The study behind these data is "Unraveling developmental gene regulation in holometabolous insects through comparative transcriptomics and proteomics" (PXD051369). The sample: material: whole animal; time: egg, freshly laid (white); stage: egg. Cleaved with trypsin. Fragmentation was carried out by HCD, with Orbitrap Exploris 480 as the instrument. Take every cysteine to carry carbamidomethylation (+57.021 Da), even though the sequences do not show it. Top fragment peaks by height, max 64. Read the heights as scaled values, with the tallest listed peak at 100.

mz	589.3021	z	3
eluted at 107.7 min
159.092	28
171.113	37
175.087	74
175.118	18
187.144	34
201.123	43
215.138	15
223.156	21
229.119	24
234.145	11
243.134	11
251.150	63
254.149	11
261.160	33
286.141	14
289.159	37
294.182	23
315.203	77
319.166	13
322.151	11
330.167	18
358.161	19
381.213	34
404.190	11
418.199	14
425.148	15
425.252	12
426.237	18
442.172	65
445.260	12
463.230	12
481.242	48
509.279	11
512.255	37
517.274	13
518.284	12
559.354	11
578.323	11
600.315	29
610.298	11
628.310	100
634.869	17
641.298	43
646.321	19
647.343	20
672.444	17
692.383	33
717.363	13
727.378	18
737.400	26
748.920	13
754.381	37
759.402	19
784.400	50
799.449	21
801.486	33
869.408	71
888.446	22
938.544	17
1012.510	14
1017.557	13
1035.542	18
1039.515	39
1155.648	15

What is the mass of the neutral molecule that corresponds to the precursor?
Subtract 1.00728 from the m/z and multiply the result by 3: 1764.884 Da.

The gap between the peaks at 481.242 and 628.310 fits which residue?
The residue matching the gap of 147.068 is phenylalanine (F), residue mass 147.068.

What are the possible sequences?
  HLTEFVGLDLEMSFK - 99%

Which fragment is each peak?
mz,ion
223.16,a2
251.15,b2
286.14,internal-GLD
294.18,y2
358.16,internal-DLE
381.21,y3
463.23,b4-H2O
481.24,b4
512.26,y4
600.32,a5
610.30,b5-H2O
628.31,b5
641.30,y5
727.38,b6
754.38,y6
784.40,b7
869.41,y7
1012.51,b9
1039.52,y9

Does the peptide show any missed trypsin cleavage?
No missed cleavages.